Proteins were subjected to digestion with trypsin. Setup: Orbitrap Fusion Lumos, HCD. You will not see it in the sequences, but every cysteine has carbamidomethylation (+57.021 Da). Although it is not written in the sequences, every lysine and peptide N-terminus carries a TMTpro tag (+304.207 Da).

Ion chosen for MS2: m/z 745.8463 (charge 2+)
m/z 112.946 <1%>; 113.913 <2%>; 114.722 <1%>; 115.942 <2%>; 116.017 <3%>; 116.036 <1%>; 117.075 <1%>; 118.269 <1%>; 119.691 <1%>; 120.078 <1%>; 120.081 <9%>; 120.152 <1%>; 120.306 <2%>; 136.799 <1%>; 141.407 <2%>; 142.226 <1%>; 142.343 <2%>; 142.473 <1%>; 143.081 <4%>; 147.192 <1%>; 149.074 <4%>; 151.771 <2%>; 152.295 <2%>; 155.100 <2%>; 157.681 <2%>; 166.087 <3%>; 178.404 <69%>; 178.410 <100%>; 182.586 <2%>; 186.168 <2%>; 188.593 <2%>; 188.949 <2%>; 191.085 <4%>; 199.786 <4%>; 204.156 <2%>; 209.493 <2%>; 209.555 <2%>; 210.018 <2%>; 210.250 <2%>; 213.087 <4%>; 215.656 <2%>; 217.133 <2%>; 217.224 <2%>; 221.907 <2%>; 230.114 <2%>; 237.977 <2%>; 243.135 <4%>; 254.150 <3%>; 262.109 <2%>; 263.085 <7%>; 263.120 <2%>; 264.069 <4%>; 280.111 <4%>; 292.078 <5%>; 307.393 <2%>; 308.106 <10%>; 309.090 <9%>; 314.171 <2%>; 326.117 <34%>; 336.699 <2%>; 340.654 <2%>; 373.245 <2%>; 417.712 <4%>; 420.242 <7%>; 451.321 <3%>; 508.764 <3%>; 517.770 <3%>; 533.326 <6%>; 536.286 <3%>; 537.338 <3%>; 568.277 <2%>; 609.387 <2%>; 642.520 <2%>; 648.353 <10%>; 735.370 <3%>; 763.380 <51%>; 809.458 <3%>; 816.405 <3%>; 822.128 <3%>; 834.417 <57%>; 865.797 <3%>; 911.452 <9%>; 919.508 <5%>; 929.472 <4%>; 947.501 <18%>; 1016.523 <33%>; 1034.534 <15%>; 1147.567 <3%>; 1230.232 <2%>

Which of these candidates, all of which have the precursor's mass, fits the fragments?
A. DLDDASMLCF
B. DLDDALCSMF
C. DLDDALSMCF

Option C. Matched b and y ions stand at 7 for A, 7 for B and 9 for C.

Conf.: 99%
Peak assignments: 166.087: y1; 326.117: y2; 420.242: b1; 533.326: b2; 648.353: b3; 763.380: b4; 834.417: b5; 947.501: b6; 1034.534: b7; 308.106: y2-18; 816.405: b5-18; 1016.523: b7-18; 1147.567: b8-18; 919.508: a6; 292.078: int MC; 120.081: imm F